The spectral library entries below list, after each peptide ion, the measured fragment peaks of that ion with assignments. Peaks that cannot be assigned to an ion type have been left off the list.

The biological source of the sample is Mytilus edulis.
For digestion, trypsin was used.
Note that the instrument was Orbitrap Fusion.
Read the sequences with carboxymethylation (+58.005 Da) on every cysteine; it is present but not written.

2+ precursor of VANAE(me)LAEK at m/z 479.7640
129.103 143 (y1-H2O)
130.087 63 (y1-NH3)
143.118 1000 (a2)
147.113 175 (y1)
158.093 71 (int. AN-CO)
171.114 497 (b2)
185.129 42 (int. LA)
186.088 137 (int. AN)
187.109 29 (int. AE(me)-CO)
201.088 30 (int. AE)
215.104 77 (int. AE(me))
257.126 85 (int. ANA)
257.153 24 (int. E(me)L)
258.146 154 (y2-H2O)
276.157 148 (y2)
285.158 101 (b3)
310.178 31 (int. AE(me)L-H2O)
314.173 38 (int. LAE)
328.190 132 (int. AE(me)L)
329.148 332 (int. NAE(me))
329.186 31 (y3-H2O)
347.195 439 (y3)
399.229 43 (int. AE(me)LA)
400.185 82 (int. ANAE(me))
442.233 125 (int. NAE(me)L)
457.230 34 (int. E(me)LAE)
460.280 392 (y4)
603.339 265 (y5)
674.377 352 (y6)
770.407 24 (y7-H2O)
771.395 118 (y7-NH3)
788.419 693 (y7)
842.429 153 (y8-NH3)
859.456 488 (y8)
Match confidence: strong